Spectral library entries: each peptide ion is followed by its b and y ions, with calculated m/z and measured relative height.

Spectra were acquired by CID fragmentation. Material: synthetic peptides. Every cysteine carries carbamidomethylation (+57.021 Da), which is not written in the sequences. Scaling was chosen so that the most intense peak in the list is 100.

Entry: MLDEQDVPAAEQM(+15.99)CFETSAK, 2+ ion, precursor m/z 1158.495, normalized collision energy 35
m/z 617.260 | y 3 | ion b5
m/z 682.341 | y 1 | ion y6
m/z 732.287 | y 5 | ion b6
m/z 743.321 | y 2 | ion y13^2
m/z 831.355 | y 23 | ion b7
m/z 842.371 | y 3 | ion y7
m/z 914.398 | y 1 | ion y16^2
m/z 989.407 | y 3 | ion y8
m/z 999.445 | y 3 | ion b9
m/z 1036.433 | y 1 | ion y18^2
m/z 1070.482 | y 6 | ion b10
m/z 1092.975 | y 1 | ion y19^2
m/z 1117.465 | y 8 | ion y9
m/z 1199.525 | y 2 | ion b11
m/z 1246.508 | y 9 | ion y10
m/z 1317.545 | y 6 | ion y11
m/z 1388.582 | y 2 | ion y12
m/z 1485.635 | y 100 | ion y13
m/z 1584.703 | y 6 | ion y14
m/z 1699.730 | y 3 | ion y15
m/z 1910.760 | y 1 | ion b16

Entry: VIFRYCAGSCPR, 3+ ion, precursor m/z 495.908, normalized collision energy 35
m/z 213.160 | y 12 | ion b2
m/z 272.172 | y 1 | ion y2
m/z 288.632 | y 1 | ion y5^2
m/z 324.150 | y 1 | ion y6^2
m/z 404.165 | y 1 | ion y7^2
m/z 420.215 | y 6 | ion b6^2
m/z 432.202 | y 2 | ion y3
m/z 455.734 | y 5 | ion b7^2
m/z 484.245 | y 4 | ion b8^2
m/z 485.697 | y 1 | ion y8^2
m/z 519.234 | y 3 | ion y4
m/z 563.748 | y 4 | ion y9^2
m/z 576.256 | y 8 | ion y5
m/z 637.282 | y 100 | ion y10^2
m/z 647.293 | y 5 | ion y6
m/z 693.824 | y 8 | ion y11^2

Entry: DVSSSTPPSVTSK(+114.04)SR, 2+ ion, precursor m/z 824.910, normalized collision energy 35
m/z 302.135 | y 1 | ion b3
m/z 389.167 | y 2 | ion b4
m/z 439.738 | y 1 | ion y7^2
m/z 488.265 | y 2 | ion y8^2
m/z 504.289 | y 1 | ion y3
m/z 536.791 | y 45 | ion y9^2
m/z 577.246 | y 6 | ion b6
m/z 587.315 | y 4 | ion y10^2
m/z 591.321 | y 4 | ion y4
m/z 630.831 | y 1 | ion y11^2
m/z 674.299 | y 4 | ion b7
m/z 692.369 | y 13 | ion y5
m/z 717.863 | y 10 | ion y13^2
m/z 767.397 | y 2 | ion y14^2
m/z 791.437 | y 3 | ion y6
m/z 878.469 | y 2 | ion y7
m/z 957.452 | y 3 | ion b10
m/z 975.522 | y 8 | ion y8
m/z 1072.575 | y 100 | ion y9
m/z 1173.622 | y 9 | ion y10
m/z 1260.654 | y 3 | ion y11

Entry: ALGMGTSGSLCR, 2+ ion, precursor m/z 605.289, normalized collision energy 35
m/z 175.119 | y 2 | ion y1
m/z 185.128 | y 5 | ion b2
m/z 242.150 | y 15 | ion b3
m/z 335.150 | y 11 | ion y2
m/z 373.190 | y 14 | ion b4
m/z 390.687 | y 2 | ion y7^2
m/z 419.198 | y 3 | ion y8^2
m/z 430.212 | y 6 | ion b5
m/z 448.234 | y 14 | ion y3
m/z 484.718 | y 11 | ion y9^2
m/z 513.229 | y 100 | ion y10^2
m/z 531.260 | y 8 | ion b6
m/z 535.266 | y 10 | ion y4
m/z 569.771 | y 9 | ion y11^2
m/z 592.287 | y 34 | ion y5
m/z 618.292 | y 4 | ion b7
m/z 675.313 | y 2 | ion b8
m/z 679.319 | y 43 | ion y6
m/z 762.345 | y 4 | ion b9
m/z 780.367 | y 24 | ion y7
m/z 837.388 | y 93 | ion y8
m/z 875.429 | y 4 | ion b10
m/z 968.429 | y 11 | ion y9
m/z 1025.450 | y 28 | ion y10
m/z 1035.460 | y 6 | ion b11

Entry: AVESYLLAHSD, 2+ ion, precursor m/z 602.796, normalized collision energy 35
m/z 171.113 | y 5 | ion b2
m/z 221.077 | y 30 | ion y2
m/z 300.155 | y 15 | ion b3
m/z 358.136 | y 55 | ion y3
m/z 429.173 | y 20 | ion y4
m/z 453.222 | y 20 | ion y8^2
m/z 492.761 | y 40 | ion b9^2
m/z 517.743 | y 30 | ion y9^2
m/z 536.277 | y 25 | ion b10^2
m/z 542.257 | y 100 | ion y5
m/z 550.251 | y 35 | ion b5
m/z 567.277 | y 60 | ion y10^2
m/z 655.341 | y 50 | ion y6
m/z 663.335 | y 90 | ion b6
m/z 776.419 | y 40 | ion b7
m/z 818.404 | y 20 | ion y7
m/z 847.456 | y 45 | ion b8
m/z 905.436 | y 15 | ion y8
m/z 984.515 | y 55 | ion b9
m/z 1034.479 | y 15 | ion y9

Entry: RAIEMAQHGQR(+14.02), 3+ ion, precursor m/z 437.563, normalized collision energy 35
m/z 189.135 | y 11 | ion y1
m/z 228.146 | y 2 | ion b2
m/z 256.140 | y 49 | ion y4^2
m/z 301.160 | y 3 | ion b5^2
m/z 317.193 | y 7 | ion y2
m/z 320.170 | y 3 | ion y5^2
m/z 336.679 | y 14 | ion b6^2
m/z 341.230 | y 7 | ion b3
m/z 355.688 | y 11 | ion y6^2
m/z 374.215 | y 100 | ion y3
m/z 400.708 | y 3 | ion b7^2
m/z 421.208 | y 36 | ion y7^2
m/z 469.237 | y 21 | ion b8^2
m/z 470.272 | y 54 | ion b4
m/z 485.730 | y 2 | ion y8^2
m/z 497.748 | y 10 | ion b9^2
m/z 511.274 | y 87 | ion y4
m/z 542.272 | y 5 | ion y9^2
m/z 561.777 | y 18 | ion b10^2
m/z 577.790 | y 5 | ion y10^2
m/z 601.313 | y 45 | ion b5
m/z 639.332 | y 15 | ion y5
m/z 672.350 | y 36 | ion b6
m/z 710.369 | y 6 | ion y6
m/z 800.408 | y 51 | ion b7
m/z 841.410 | y 1 | ion y7

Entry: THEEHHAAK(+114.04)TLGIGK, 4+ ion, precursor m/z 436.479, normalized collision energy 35
m/z 147.113 | y 1 | ion y1
m/z 187.624 | y 3 | ion y4^2
m/z 204.134 | y 12 | ion y2
m/z 239.114 | y 12 | ion b2
m/z 244.166 | y 1 | ion y5^2
m/z 294.689 | y 2 | ion y6^2
m/z 317.218 | y 9 | ion y3
m/z 368.156 | y 11 | ion b3
m/z 370.552 | y 13 | ion y10^3
m/z 374.240 | y 100 | ion y4
m/z 386.162 | y 22 | ion b6^2
m/z 415.758 | y 5 | ion y7^2
m/z 416.239 | y 30 | ion y11^3
m/z 419.530 | y 19 | ion b10^3
m/z 421.681 | y 13 | ion b7^2
m/z 451.277 | y 85 | ion y8^2
m/z 457.199 | y 53 | ion b8^2
m/z 459.253 | y 2 | ion y12^3
m/z 476.232 | y 6 | ion b12^3
m/z 486.795 | y 10 | ion y9^2
m/z 487.324 | y 23 | ion y5
m/z 497.199 | y 13 | ion b4
m/z 502.267 | y 17 | ion y13^3
m/z 513.927 | y 9 | ion b13^3
m/z 532.934 | y 3 | ion b14^3
m/z 547.953 | y 5 | ion y14^3
m/z 555.325 | y 12 | ion y10^2
m/z 578.268 | y 15 | ion b9^2
m/z 588.372 | y 9 | ion y6
m/z 623.854 | y 1 | ion y11^2
m/z 628.792 | y 9 | ion b10^2
m/z 634.258 | y 8 | ion b5
m/z 685.334 | y 2 | ion b11^2

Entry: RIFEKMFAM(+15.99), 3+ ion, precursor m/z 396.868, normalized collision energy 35
m/z 166.053 | y 33 | ion y1
m/z 209.134 | y 1 | ion b3^2
m/z 237.090 | y 10 | ion y2
m/z 270.192 | y 7 | ion b2
m/z 273.655 | y 2 | ion b4^2
m/z 322.151 | y 4 | ion y5^2
m/z 337.703 | y 3 | ion b5^2
m/z 384.159 | y 7 | ion y3
m/z 386.672 | y 6 | ion y6^2
m/z 403.223 | y 1 | ion b6^2
m/z 417.261 | y 8 | ion b3
m/z 476.757 | y 23 | ion b7^2
m/z 512.276 | y 100 | ion b8^2
m/z 515.199 | y 5 | ion y4
m/z 516.748 | y 2 | ion y8^2
m/z 546.303 | y 12 | ion b4
m/z 643.294 | y 5 | ion y5

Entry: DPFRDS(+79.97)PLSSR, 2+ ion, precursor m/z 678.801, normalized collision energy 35
m/z 262.151 | y 1 | ion y2
m/z 349.183 | y 2 | ion y3
m/z 499.227 | y 4 | ion y8^2
m/z 516.257 | y 6 | ion b4
m/z 548.229 | y 1 | ion b9^2
m/z 559.320 | y 26 | ion y5
m/z 572.761 | y 86 | ion y9^2
m/z 621.287 | y 100 | ion y10^2
m/z 631.283 | y 9 | ion b5
m/z 726.318 | y 7 | ion y6
m/z 798.282 | y 2 | ion b6
m/z 841.345 | y 1 | ion y7
m/z 1008.419 | y 2 | ion b8

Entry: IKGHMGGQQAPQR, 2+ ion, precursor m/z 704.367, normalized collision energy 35
m/z 341.179 | y 3 | ion b7^2
m/z 364.196 | y 3 | ion y6^2
m/z 400.230 | y 38 | ion y3
m/z 436.267 | y 13 | ion b4
m/z 471.267 | y 29 | ion y4
m/z 486.738 | y 3 | ion y9^2
m/z 555.267 | y 36 | ion y10^2
m/z 567.307 | y 21 | ion b5
m/z 583.778 | y 90 | ion y11^2
m/z 599.326 | y 16 | ion y5
m/z 617.311 | y 11 | ion b12^2
m/z 624.329 | y 5 | ion b6
m/z 647.825 | y 40 | ion y12^2
m/z 681.350 | y 11 | ion b7
m/z 727.385 | y 11 | ion y6
m/z 784.406 | y 11 | ion y7
m/z 809.409 | y 5 | ion b8
m/z 841.427 | y 100 | ion y8
m/z 937.467 | y 10 | ion b9
m/z 972.468 | y 60 | ion y9
m/z 1008.504 | y 32 | ion b10
m/z 1109.527 | y 11 | ion y10
m/z 1166.548 | y 35 | ion y11
m/z 1233.616 | y 5 | ion b12

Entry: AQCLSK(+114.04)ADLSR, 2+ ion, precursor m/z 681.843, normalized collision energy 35
m/z 200.103 | y 4 | ion b2
m/z 262.151 | y 16 | ion y2
m/z 360.134 | y 28 | ion b3
m/z 375.235 | y 36 | ion y3
m/z 402.222 | y 2 | ion y6^2
m/z 437.216 | y 1 | ion b7^2
m/z 445.738 | y 6 | ion y7^2
m/z 473.218 | y 13 | ion b4
m/z 490.262 | y 42 | ion y4
m/z 502.280 | y 1 | ion y8^2
m/z 551.271 | y 4 | ion b9^2
m/z 560.250 | y 21 | ion b5
m/z 561.299 | y 67 | ion y5
m/z 582.296 | y 99 | ion y9^2
m/z 646.325 | y 9 | ion y10^2
m/z 802.388 | y 21 | ion b6
m/z 803.437 | y 38 | ion y6
m/z 873.425 | y 26 | ion b7
m/z 890.469 | y 100 | ion y7
m/z 988.452 | y 23 | ion b8
m/z 1003.553 | y 43 | ion y8
m/z 1101.536 | y 20 | ion b9
m/z 1163.584 | y 58 | ion y9
m/z 1188.568 | y 10 | ion b10

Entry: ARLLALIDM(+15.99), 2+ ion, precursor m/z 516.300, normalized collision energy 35
m/z 166.053 | y 19 | ion y1
m/z 263.179 | y 9 | ion b5^2
m/z 281.080 | y 60 | ion y2
m/z 319.721 | y 1 | ion b6^2
m/z 341.230 | y 4 | ion b3
m/z 376.263 | y 14 | ion b7^2
m/z 394.164 | y 42 | ion y3
m/z 433.777 | y 57 | ion b8^2
m/z 454.314 | y 21 | ion b4
m/z 480.781 | y 24 | ion y8^2
m/z 507.248 | y 76 | ion y4
m/z 525.351 | y 20 | ion b5
m/z 578.285 | y 13 | ion y5
m/z 638.435 | y 58 | ion b6
m/z 691.370 | y 31 | ion y6
m/z 751.519 | y 100 | ion b7
m/z 804.454 | y 4 | ion y7
m/z 866.546 | y 30 | ion b8

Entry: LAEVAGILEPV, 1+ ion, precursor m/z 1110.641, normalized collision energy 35
m/z 484.277 | y 3 | ion b5
m/z 541.298 | y 3 | ion b6
m/z 627.371 | y 1 | ion y6
m/z 654.382 | y 16 | ion b7
m/z 698.408 | y 1 | ion y7
m/z 767.466 | y 19 | ion b8
m/z 797.477 | y 17 | ion y8
m/z 896.509 | y 100 | ion b9
m/z 993.562 | y 6 | ion b10